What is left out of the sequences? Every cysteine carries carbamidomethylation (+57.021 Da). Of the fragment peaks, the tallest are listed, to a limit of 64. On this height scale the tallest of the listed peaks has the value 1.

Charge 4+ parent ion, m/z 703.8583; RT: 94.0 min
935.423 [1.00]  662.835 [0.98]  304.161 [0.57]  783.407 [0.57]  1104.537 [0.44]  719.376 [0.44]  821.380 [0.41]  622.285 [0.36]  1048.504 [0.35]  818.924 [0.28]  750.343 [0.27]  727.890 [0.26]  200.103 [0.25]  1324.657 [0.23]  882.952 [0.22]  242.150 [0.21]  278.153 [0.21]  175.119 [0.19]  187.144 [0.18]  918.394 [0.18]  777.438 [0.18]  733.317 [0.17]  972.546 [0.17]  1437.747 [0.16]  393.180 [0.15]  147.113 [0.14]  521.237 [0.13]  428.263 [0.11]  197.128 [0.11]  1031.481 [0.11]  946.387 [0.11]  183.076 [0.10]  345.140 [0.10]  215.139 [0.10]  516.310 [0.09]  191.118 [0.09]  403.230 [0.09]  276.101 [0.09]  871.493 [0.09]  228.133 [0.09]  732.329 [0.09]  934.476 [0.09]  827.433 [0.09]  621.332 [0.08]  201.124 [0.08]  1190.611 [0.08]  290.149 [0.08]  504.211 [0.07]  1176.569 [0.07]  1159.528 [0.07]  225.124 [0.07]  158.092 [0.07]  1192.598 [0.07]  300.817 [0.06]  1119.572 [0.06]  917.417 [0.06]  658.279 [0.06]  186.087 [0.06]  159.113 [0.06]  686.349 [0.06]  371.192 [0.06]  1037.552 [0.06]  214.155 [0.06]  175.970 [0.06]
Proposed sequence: LQEHLRPYATDLQAQINAQTQDMK (near certain, 99%)
Modifications: none
Molecular formula: C120H194N36O40S
Precursor error: +2.4 ppm
Intensity explained: 69%
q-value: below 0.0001
Taxon: Rattus norvegicus
Precursor neutral mass: 2811.404 Da
Order not shown by the fragments: L1-Q2, H4-L5, P7-Y8, A9-D11
Peak identities:
y1	147.113
int. NA-CO	158.092
int. NA	186.087
int. QA	200.103
a2	214.155
b2-NH3	225.124
int. IN	228.133
b2	242.150
y2	278.153
int. TQD	345.140
b3	371.192
y3	393.180
y4-NH3	504.211
y4	521.237
b5	621.332
y5	622.285
b11 2+	662.835
b12 2+	719.376
y6-H2O	732.329
y6-NH3	733.317
y6	750.343
b6	777.438
b13 2+	783.407
b14 2+	818.924
y7	821.380
b15 2+	882.952
y8-H2O	917.417
y8-NH3	918.394
y8	935.423
y9-NH3	1031.481
b8	1037.552
y9	1048.504
y10-NH3	1159.528
y10	1176.569
b10-NH3	1192.598
b11	1324.657
b12	1437.747

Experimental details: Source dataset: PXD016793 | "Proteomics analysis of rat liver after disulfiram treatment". In terms of species, the sample is from Rattus norvegicus. Sample conditions: strain: Sprague-Dawley; material: liver; treatment: none (standard diet alone); dose: 0 mg/kg body weight; medium: standard diet; time: 12 weeks. The digesting enzyme was trypsin. Note that the data were acquired on Q Exactive with HCD fragmentation.